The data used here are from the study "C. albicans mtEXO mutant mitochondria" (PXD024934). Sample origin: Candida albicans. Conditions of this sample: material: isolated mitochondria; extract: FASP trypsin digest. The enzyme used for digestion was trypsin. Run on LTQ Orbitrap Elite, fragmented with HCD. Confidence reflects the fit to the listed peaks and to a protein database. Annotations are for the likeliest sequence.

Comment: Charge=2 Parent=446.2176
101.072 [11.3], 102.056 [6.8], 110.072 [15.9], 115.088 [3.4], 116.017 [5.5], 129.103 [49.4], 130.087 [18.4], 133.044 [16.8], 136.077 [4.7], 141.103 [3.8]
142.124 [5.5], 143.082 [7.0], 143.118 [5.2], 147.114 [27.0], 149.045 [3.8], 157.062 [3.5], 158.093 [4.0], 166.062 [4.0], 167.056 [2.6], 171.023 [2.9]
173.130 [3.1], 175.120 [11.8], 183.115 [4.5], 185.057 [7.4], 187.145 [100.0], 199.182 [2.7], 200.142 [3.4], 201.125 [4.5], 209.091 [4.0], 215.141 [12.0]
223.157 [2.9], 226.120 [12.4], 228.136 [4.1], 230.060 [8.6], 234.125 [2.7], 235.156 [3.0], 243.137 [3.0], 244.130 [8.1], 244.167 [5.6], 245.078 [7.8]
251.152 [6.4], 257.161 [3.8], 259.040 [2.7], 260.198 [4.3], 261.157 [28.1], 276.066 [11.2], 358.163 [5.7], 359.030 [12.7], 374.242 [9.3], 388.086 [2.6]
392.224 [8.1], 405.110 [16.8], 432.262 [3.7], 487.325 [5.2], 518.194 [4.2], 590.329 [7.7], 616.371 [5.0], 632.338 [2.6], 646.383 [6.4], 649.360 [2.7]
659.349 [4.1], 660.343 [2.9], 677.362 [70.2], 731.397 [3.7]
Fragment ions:
* 147.114 = y1 +K
* 261.157 = y2 +N
* 374.242 = y3 +I
* 487.325 = y4 +L
* 244.167 = y4++
* 616.371 = y5 +E
* 731.397 = y6 +D
* 276.066 = b2 +C[Carbamidomethyl]D
* 405.110 = b3 +E
* 518.194 = b4 +L
* 129.103 = y1-H2O
* 130.087 = y1-NH3
* 244.130 = y2-NH3
* 133.044 = a1
* 358.163 = int(DEL)
* 102.056 = E immonium
Shortlist: {"C[Carbamidomethyl]DELINK": 0.99}
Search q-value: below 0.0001
Protein's organism: Candida albicans
Neutral mass: 890.421 Da
Order not shown by the fragments: none